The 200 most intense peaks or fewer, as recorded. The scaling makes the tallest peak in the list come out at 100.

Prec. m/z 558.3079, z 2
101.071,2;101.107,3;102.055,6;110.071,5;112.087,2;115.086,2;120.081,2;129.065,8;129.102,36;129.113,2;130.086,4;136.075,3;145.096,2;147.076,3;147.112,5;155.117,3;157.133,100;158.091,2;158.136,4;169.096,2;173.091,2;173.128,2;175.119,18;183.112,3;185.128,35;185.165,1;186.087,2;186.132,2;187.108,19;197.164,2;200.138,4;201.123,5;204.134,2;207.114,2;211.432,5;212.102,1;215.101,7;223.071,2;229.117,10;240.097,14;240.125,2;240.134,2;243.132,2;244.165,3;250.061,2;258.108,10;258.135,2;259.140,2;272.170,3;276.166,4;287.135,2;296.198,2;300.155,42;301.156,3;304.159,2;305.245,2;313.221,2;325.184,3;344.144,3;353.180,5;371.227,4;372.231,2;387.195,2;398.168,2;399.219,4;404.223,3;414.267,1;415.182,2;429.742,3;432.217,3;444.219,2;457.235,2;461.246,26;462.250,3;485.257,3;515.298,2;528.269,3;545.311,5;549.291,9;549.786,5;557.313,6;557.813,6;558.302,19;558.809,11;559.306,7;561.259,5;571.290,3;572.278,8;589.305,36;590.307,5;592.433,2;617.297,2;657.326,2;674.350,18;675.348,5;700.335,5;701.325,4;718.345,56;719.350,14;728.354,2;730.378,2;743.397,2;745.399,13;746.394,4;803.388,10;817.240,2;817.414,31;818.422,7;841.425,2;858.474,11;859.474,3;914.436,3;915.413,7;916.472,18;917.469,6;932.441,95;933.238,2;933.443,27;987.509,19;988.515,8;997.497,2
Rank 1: KALELEQER
Confidence: very likely, 90%
Competing matches: none found
Chemical formula: C47H82N14O17
Monoisotopic mass: 1114.5982 Da
Matched intensity: 19%
Cleavages seen: 8 of 8
Protein match: Radixin (Rdx, P26043)
Measured neutral mass: 1114.601 Da
Order taken from the database: none
Peak annotations: 101.071 (imm Q), 101.107 (a1), 102.055 (imm E), 112.087 (imm R-NH3), 129.113 (imm R), 158.091 (y1-NH3), 175.119 (y1), 183.112 (b2-NH3), 200.138 (b2), 287.135 (y2-NH3), 296.198 (b3-NH3), 304.159 (y2), 313.221 (b3), 432.217 (y3), 485.257 (y8-H2O 2+), 549.291 (parent-H2O 2+), 558.302 (parent 2+), 558.809 (parent 2+ isotope), 559.306 (parent 2+ 2nd isotope), 561.259 (y4), 657.326 (y5-NH3), 674.350 (y5), 675.348 (y5 isotope), 803.388 (y6), 916.472 (y7), 917.469 (y7 isotope), 987.509 (y8), 988.515 (y8 isotope)

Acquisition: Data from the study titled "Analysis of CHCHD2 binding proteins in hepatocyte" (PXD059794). In terms of species, the sample is from Mus musculus. Digest: trypsin. Acquired on Q Exactive HF.